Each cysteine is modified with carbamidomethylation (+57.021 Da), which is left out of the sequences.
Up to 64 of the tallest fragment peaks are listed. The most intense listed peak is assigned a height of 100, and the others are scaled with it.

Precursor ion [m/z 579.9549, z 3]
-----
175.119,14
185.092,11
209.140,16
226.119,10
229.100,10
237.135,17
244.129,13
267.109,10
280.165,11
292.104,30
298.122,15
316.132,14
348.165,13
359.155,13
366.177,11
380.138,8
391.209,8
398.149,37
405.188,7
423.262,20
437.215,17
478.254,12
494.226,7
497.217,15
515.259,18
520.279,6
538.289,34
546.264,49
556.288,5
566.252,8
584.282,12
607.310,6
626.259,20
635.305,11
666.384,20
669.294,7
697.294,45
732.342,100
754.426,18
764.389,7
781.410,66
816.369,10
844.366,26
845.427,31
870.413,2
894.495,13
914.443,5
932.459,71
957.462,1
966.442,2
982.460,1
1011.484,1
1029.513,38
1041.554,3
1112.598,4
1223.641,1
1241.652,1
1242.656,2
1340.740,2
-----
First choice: MEHVEAFIN[+0.9840]KDYLK
Conf.: 0.99
Mods: deamidation on N9 | Molecular formula: C79H120N18O24S | Calculated mass: 1736.8444 Da | Protein: Alpha-1-antitrypsin homolog (LOC106608112, A0A1S3SAE4) | Location: 292-305 | Organism: Salmo salar | Observed mass: 1736.843 Da | Stretches of unproven order: M1-H3, Y12-K14
Labelled peaks: EHV-H2O internal = 348.165, N[+0.9840]KD internal = 359.155, EHV internal = 366.177, b3-H2O = 380.138, y6(2+) = 391.209, b3 = 398.149, y3 = 423.262, HVEA internal = 437.215, b4 = 497.217, y4-H2O = 520.279, y4 = 538.289, b5 = 626.259, y5 = 666.384, b6 = 697.294, y6-NH3 = 764.389, y6 = 781.410, a7 = 816.369, b7 = 844.366, y7 = 894.495, b8 = 957.462, y8 = 1041.554, y9 = 1112.598, y10-H2O = 1223.641, y10 = 1241.652, y10 13C = 1242.656

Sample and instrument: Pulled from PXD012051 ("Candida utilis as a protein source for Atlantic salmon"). Taxonomy: Salmo salar. Conditions of this sample: material: blood plasma. The proteins had been digested by trypsin. Analysis was carried out on Q Exactive.